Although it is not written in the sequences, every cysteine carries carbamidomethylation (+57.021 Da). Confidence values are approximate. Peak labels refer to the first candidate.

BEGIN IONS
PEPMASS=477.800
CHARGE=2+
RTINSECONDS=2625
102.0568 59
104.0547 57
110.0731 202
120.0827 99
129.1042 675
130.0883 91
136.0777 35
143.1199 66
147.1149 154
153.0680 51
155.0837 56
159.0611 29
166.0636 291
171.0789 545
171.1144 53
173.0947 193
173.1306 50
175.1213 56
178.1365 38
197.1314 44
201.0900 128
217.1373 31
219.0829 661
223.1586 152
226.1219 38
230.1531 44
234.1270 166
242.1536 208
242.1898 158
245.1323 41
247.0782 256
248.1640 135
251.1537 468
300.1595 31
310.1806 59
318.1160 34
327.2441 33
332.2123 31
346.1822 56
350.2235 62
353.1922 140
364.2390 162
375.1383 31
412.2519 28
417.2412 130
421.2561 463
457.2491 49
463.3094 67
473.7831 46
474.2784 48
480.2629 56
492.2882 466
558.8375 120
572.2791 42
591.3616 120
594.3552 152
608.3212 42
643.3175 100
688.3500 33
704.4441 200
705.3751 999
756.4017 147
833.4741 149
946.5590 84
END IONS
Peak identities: 147.1149 y1 +K | 248.1640 y2 +T | 492.2882 y4 +PF | 591.3616 y5 +V | 704.4441 y6 +L | 421.2561 y7²⁺ +H | 251.1537 b2 +IH | 364.2390 b3 +L | 463.3094 b4 +V | 129.1042 y1-H2O | 130.0883 y1-NH3 | 230.1531 y2-H2O | 474.2784 y4-H2O | 412.2519 y7-H2O²⁺ | 223.1586 a2 | 346.1822 int(PFT) | 350.2235 int(HLV) | 110.0731 H immonium | 120.0827 F immonium
Proposed sequence: IHLVPFTK 0.99
Modified residues: none; Molecular formula: C47H75N11O10; Theoretical neutral mass: 953.5698 Da; Cleavages seen: 6 of 7; Neutral mass: 953.585 Da; Stretches of unproven order: P5-F6
Looks chimeric with: DMAGILKPQAAYR (3+), giving 175.1213 y1 | 247.0782 b2 | 318.1160 b3 | 375.1383 b4 | 480.2629 y4 | 608.3212 y5 | 705.3751 y6 | 833.4741 y7 | 946.5590 y8

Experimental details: Enzymatic digestion was performed using trypsin. The mass spectrometer used was Q Exactive HF-X, with HCD as the fragmentation method.